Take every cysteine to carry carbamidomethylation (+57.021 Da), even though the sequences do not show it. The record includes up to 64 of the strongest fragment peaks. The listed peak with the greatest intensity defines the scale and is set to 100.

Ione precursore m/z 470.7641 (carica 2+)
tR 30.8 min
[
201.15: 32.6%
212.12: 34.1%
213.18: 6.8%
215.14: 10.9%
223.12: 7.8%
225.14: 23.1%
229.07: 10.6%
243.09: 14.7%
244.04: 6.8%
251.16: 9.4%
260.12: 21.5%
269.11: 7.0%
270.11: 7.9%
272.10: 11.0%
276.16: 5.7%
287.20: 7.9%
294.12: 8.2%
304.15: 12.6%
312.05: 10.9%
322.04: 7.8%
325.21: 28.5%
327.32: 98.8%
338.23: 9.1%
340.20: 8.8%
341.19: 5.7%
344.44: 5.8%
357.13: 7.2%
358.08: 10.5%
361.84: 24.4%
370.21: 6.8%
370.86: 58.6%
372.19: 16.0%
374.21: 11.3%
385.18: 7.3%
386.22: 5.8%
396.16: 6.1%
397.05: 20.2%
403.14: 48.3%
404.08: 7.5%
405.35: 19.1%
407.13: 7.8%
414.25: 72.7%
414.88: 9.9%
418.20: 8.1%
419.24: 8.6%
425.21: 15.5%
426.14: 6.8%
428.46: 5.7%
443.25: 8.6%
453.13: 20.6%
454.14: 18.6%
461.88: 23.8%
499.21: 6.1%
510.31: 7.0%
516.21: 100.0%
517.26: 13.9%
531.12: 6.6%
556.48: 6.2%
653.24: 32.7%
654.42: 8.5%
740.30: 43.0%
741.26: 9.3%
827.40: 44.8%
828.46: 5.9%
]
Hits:
1) LSSHLVER (prob. 99%)
Mods: none; Elemental formula: C40H69N13O13; Monoisotopic mass: 939.5138 Da; Precursor mass error: -0.1 ppm; Share of listed intensity explained: 59%; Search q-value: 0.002; Protein's organism: Bacillus subtilis; Observed mass: 939.514 Da; Stretches of unproven order: E7-R8
Fragment matches: 201.15 -> b2; 260.12 -> a3; 270.11 -> b3-H2O; 304.15 -> y2; 327.32 -> y5^2+; 370.86 -> y6^2+; 385.18 -> y3-H2O; 403.14 -> y3; 404.08 -> y3 isotope; 407.13 -> b4-H2O; 414.25 -> y7^2+; 425.21 -> b4; 461.88 -> prec-H2O^2+; 499.21 -> y4-NH3; 510.31 -> a5; 516.21 -> y4; 517.26 -> y4 isotope; 653.24 -> y5; 654.42 -> y5 isotope; 740.30 -> y6; 741.26 -> y6 isotope; 827.40 -> y7; 828.46 -> y7 isotope

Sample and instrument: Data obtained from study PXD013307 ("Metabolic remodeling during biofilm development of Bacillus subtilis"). The sample was prepared from Bacillus subtilis subsp. subtilis NCIB 3610 = ATCC 6051 = DSM 10. Recorded for this sample: strain: NCIB 3610; material: pellicle biofilm cells; time: 28 h. Peptides were produced with trypsin as the protease. Fragmented using HCD. Fragments were measured at unit resolution, so match them within 0.5 m/z.